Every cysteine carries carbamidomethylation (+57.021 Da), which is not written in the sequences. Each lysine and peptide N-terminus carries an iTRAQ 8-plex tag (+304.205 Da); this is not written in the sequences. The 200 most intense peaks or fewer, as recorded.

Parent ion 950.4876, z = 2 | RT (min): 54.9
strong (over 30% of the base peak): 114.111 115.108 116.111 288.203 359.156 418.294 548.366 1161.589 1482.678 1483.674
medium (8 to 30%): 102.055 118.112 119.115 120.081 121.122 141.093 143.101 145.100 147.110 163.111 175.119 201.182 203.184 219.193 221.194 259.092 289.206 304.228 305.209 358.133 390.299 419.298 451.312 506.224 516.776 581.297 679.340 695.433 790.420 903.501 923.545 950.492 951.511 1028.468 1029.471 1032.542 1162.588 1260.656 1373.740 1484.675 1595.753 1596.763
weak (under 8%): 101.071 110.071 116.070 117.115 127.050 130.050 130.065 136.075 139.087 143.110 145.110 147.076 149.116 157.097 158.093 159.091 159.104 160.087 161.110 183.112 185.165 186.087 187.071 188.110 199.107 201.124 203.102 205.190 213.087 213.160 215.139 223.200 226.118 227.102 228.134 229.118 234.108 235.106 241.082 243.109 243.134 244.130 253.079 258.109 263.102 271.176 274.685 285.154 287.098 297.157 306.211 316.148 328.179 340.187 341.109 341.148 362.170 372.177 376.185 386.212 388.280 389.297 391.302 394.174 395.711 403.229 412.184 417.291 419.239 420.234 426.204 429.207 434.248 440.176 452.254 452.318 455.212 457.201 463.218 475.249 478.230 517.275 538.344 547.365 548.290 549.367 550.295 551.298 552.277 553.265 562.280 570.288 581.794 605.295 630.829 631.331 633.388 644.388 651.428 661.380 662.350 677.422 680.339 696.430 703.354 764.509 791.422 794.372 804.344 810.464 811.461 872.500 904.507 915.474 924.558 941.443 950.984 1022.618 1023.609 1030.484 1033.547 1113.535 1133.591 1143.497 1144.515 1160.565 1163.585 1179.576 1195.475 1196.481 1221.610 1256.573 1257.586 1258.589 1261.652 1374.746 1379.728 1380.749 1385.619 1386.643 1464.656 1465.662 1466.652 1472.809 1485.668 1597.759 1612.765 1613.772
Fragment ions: 175.119 [y1]; 288.203 [y2]; 403.229 [y3]; 550.295 [y4]; 679.340 [y5]; 794.372 [y6]; 941.443 [y7]; 1028.468 [y8]; 1143.497 [y9]; 1256.573 [y10]; 1385.619 [y11]; 1482.678 [y12]; 418.294 [b1]; 644.388 [b3]; 872.500 [b5]; 1221.610 [b8]; 1612.765 [b11]; 158.093 [y1-17]; 271.176 [y2-17]; 506.224 [y8-17^2]; 1464.656 [y12-18]; 390.299 [a1]; 316.148 [LDS internal]; 340.187 [PEL internal]; 376.185 [FDI internal]; 455.212 [PELD internal]; 463.218 [LDSF internal]; 102.055 [imm E]; 114.111 [reporter]; 115.108 [reporter]; 116.111 [reporter]; 117.115 [reporter]; 118.112 [reporter]; 119.115 [reporter]; 121.122 [reporter]; 289.206 [y2 isotope]; 391.302 [a1 isotope]; 419.298 [b1 isotope]; 551.298 [y4 isotope]; 680.339 [y5 isotope]; 1029.471 [y8 isotope]; 1257.586 [y10 isotope]; 1258.589 [y10 2nd isotope]; 1465.662 [y12-18 isotope]; 1483.674 [y12 isotope]; 1484.675 [y12 2nd isotope]; 1485.668 [y12 3rd isotope]; 1613.772 [b11 isotope]
Proposed sequence: LPELDSFDEFDIR
Match probability: 0.99
PTMs: only the fixed ones
Cleavages seen: 12 of 12
Source protein: Putative rho GTPase-activating protein 12-like isoform X2 (C7M84_020438, A0A3R7MH82)
Residues: 125-137
Neutral mass: 1898.961 Da
Residues the ladder does not order: none

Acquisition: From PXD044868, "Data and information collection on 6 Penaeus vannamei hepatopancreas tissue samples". The origin of the sample is Penaeus vannamei. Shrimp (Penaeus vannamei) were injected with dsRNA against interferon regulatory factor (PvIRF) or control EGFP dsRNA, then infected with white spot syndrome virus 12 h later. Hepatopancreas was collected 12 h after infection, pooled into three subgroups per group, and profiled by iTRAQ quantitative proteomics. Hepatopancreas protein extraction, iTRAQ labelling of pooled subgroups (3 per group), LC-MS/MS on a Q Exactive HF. Sample conditions: material: hepatopancreas; treatment: white spot syndrome virus infection; time: 12 h post infection. Proteins were digested with trypsin. Analysis was carried out on Q Exactive HF.